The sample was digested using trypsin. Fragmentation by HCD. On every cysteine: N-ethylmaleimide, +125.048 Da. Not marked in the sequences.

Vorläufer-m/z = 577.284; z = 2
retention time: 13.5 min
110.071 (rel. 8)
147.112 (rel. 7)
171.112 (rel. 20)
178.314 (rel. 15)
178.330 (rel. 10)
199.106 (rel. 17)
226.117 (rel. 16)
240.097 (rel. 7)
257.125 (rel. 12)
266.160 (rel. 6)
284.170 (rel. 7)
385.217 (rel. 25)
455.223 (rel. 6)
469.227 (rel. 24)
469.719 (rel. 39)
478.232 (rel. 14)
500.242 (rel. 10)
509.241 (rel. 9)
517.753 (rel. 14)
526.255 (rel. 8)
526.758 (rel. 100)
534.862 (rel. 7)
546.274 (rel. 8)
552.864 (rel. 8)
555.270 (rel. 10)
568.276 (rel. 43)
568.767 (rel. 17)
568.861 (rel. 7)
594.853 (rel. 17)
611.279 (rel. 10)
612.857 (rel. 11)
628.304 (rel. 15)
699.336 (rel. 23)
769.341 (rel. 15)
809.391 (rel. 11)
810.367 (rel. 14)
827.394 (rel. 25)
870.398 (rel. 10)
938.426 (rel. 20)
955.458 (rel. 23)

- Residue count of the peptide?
  Length: 10 residues.

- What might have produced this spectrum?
  TPQQAQDTHK [firm, 99%]

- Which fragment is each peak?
  110.071: immonium H
147.112: y1
171.112: a2
199.106: b2
226.117: int(PQ)
266.160: y2-H2O
284.170: y2
385.217: y3
455.223: b4
469.227: y8-H2O 2+
469.719: y8-NH3 2+
478.232: y8 2+
500.242: y4
517.753: y9-H2O 2+
526.255: b5
526.758: y9 2+
568.276: precursor-H2O 2+
568.767: precursor-NH3 2+
611.279: y5-NH3
628.304: y5
699.336: y6
769.341: b7
809.391: y7-H2O
810.367: y7-NH3
827.394: y7
870.398: b8
938.426: y8-NH3
955.458: y8

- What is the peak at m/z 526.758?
  For m/z 526.758, the assignment is y9 2+: the last 9 residues (PQQAQDTHK), charge 2+.